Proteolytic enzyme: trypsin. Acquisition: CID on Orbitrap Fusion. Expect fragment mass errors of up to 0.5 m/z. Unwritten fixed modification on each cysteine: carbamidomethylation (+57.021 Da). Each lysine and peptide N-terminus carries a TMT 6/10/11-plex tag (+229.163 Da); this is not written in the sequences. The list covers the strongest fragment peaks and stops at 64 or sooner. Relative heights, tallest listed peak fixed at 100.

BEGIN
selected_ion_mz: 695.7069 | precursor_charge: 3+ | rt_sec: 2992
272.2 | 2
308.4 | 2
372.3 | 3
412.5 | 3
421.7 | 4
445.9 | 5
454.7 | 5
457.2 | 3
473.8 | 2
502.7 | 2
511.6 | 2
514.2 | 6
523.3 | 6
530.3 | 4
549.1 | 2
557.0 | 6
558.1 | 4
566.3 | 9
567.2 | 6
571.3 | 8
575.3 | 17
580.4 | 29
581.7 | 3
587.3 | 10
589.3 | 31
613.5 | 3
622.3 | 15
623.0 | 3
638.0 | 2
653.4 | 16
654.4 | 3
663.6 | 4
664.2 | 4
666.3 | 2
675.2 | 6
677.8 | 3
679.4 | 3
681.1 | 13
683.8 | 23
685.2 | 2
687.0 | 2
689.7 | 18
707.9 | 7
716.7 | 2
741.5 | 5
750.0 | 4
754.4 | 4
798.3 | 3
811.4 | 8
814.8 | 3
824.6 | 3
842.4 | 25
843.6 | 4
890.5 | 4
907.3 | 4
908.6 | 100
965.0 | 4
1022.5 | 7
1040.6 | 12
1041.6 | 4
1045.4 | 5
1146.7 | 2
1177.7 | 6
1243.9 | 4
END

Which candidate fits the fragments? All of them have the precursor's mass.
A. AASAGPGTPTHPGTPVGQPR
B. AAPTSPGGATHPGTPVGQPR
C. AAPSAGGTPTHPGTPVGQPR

Best fit: A
Matched b and y ions stand at 26 for A, 20 for B and 24 for C.

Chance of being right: 99%
What each peak is: 272.2: y2 | 457.2: y4 | 653.4: y6 | 754.4: y7 | 811.4: y8 | 908.6: y9 | 523.3: y10²⁺ | 1146.7: y11 | 622.3: y12²⁺ | 750.0: y15²⁺ | 372.3: b2 | 530.3: b4 | 587.3: b5 | 842.4: b8 | 1040.6: b10 | 1177.7: b11 | 589.3: b11²⁺ | 638.0: b12²⁺ | 890.5: y9-H2O | 1022.5: b10-H2O | 580.4: b11-H2O²⁺ | 566.3: y18-H2O³⁺ or y18-NH3³⁺ | 689.7: parent-H2O³⁺ | 654.4: y6+i | 1041.6: b10+i